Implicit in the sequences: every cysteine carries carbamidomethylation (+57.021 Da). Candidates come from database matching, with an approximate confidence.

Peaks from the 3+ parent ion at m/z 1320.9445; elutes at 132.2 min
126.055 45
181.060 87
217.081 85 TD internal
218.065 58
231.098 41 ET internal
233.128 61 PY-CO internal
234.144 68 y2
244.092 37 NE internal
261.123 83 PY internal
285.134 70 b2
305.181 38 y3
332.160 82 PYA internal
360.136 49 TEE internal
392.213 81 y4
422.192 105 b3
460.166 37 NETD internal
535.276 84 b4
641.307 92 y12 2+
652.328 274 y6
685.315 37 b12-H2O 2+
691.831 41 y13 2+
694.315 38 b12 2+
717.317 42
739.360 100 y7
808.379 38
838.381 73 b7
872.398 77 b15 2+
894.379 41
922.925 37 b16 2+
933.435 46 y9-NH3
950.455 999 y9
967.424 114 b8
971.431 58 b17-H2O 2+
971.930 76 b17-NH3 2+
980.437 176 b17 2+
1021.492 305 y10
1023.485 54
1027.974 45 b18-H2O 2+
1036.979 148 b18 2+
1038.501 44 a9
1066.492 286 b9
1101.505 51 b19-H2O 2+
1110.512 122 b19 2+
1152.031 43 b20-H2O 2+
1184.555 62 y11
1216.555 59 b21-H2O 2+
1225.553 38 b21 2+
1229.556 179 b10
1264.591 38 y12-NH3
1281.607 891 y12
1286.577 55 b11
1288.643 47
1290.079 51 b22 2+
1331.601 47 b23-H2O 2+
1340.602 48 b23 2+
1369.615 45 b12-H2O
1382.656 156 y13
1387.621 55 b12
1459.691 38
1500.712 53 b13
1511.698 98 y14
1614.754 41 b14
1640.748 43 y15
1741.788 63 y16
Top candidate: FHHISTDEVYGTLNETDLFTEETPYAPNSPYSASK, probability 0.99
Calculated mass: 3959.8014 Da
Precursor error: +2.6 ppm
Explained intensity: 93%
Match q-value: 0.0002
Order taken from the database: F1-H2, S5-D7, P27-N28, P30-Y31, S34-K35

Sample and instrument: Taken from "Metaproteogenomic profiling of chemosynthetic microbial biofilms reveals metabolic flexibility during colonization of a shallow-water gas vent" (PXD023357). Proteins were proteolysed with trypsin.